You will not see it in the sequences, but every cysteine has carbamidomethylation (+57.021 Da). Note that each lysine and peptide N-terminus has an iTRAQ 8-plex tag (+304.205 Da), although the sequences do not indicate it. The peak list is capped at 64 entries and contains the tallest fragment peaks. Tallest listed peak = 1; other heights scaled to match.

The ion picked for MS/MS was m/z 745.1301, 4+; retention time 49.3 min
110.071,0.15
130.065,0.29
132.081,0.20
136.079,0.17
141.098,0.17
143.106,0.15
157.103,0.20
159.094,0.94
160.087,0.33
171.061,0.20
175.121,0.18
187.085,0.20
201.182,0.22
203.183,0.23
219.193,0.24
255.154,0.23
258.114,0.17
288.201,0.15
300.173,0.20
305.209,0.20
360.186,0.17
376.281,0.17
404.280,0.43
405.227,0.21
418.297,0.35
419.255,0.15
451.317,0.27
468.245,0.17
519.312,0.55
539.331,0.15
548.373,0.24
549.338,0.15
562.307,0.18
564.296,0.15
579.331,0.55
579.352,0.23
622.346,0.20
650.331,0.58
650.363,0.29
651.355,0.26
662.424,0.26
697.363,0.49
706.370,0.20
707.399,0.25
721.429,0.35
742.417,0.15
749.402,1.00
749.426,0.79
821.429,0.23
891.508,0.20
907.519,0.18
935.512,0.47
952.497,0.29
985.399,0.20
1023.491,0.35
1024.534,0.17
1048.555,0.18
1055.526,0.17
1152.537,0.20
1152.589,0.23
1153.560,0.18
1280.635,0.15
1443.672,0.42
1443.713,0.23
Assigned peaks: 110.071 [imm. H], 136.079 [imm. Y], 159.094 [imm. W], 175.121 [y(1)], 288.201 [y(2)], 376.281 [a(1)], 404.280 [b(1)], 405.227 [internal-PGHL], 519.312 [b(2)], 562.307 [y(5)-17], 579.331 [y(5)], 622.346 [a(3)], 707.399 [y(6)], 749.426 [b(4)], 821.429 [y(7)], 935.512 [b(5)], 1152.537 [y(10)], 1280.635 [y(11)], 1443.672 [y(12)]
Ranking:
1) VDMVWIVGGSSVYQEAMNQPGHLR (confident, 99%)
PTMs: only the fixed ones
Molecular formula: C124[13C]7H205N36[15N]O38S2
Theoretical neutral mass: 2976.4893 Da
Error: +0.7 ppm
Intensity explained: 36%
Protein match: Dihydrofolate reductase (Dhfr, P00375)
Position in protein: 110-133
Protein's organism: Mus musculus
Residues whose order the peaks leave open: M3-V4, I6-V12, E15-M17, P20-H22

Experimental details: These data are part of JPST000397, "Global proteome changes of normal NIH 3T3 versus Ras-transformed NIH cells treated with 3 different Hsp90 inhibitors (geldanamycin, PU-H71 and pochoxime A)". The biological material was derived from Mus musculus. Experimental condition: material: cultured fibroblast cells; time: 24 h treatment; medium: DMEM with 10% fetal bovine serum; mixed in run: normal NIH-3T3 and Ras-transformed NIH-3T3 cells treated with vehicle (DMSO), geldanamycin, PU-H71 or pochoxime A. Proteolysis: trypsin. Measurements were performed with TripleTOF 5600 as the instrument.